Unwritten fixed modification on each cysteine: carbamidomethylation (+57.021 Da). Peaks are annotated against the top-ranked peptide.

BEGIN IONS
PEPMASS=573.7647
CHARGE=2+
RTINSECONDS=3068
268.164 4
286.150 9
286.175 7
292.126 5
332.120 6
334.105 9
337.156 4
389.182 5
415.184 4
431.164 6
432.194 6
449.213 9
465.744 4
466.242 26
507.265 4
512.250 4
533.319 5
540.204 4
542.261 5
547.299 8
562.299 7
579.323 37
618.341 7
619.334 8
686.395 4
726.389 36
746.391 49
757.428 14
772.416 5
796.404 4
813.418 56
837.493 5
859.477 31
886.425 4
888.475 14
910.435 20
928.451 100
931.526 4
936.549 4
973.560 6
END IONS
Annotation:
286.150 → y2-NH3+
292.126 → int. YQ
334.105 → b3+
449.213 → y3-NH3+
466.242 → y3+
562.299 → y4-NH3+
579.323 → y4+
726.389 → y5+
796.404 → y6-NH3+
813.418 → y6+
910.435 → y7-H2O+
928.451 → y7+
Rank 1: SMDSFLYQR (confident, 99%)
Modified residues: none
Error: -2.4 ppm
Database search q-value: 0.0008
Neutral mass: 1145.515 Da
Order taken from the database: S1-M2, Y7-R9

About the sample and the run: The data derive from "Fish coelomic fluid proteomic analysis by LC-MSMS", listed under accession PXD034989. The protein sample was treated with trypsin for digestion. Spectrometer: timsTOF Pro.